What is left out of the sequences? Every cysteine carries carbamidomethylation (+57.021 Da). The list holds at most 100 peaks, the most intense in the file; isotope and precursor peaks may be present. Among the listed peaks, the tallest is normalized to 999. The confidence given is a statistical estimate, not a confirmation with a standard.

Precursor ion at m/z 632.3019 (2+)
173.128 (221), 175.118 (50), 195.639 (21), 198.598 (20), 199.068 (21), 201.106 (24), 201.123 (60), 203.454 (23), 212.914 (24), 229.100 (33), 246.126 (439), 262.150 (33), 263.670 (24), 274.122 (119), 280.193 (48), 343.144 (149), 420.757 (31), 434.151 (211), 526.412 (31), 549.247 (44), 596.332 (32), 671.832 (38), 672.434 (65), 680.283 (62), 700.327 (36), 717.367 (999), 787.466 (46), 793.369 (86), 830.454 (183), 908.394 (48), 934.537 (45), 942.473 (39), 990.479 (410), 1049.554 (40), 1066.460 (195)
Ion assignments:
175.118 → y1
246.126 → a2
274.122 → b2
434.151 → b3
717.367 → y7
830.454 → y8
990.479 → y9
Best candidate: CLCLPGFSGPR
Confidence in the match: good, 90%
Runners-up: none in contention
Error: -0.6 ppm; Share of listed intensity explained: 61%; Backbone bonds with an ion: 4 of 10; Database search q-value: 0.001; From protein: Basement membrane-specific heparan sulfate proteoglycan core protein (HSPG2, P98160); Protein's organism: Homo sapiens; Order taken from the database: C1-L2, P5-P10

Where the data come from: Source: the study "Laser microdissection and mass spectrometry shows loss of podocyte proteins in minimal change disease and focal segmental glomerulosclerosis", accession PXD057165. Organism(s): Homo sapiens. Sample details: material: kidney glomeruli (laser-microdissected, FFPE biopsy); clinical group: primary focal segmental glomerulosclerosis. Digestion was done with trypsin. Spectrometer: Q Exactive.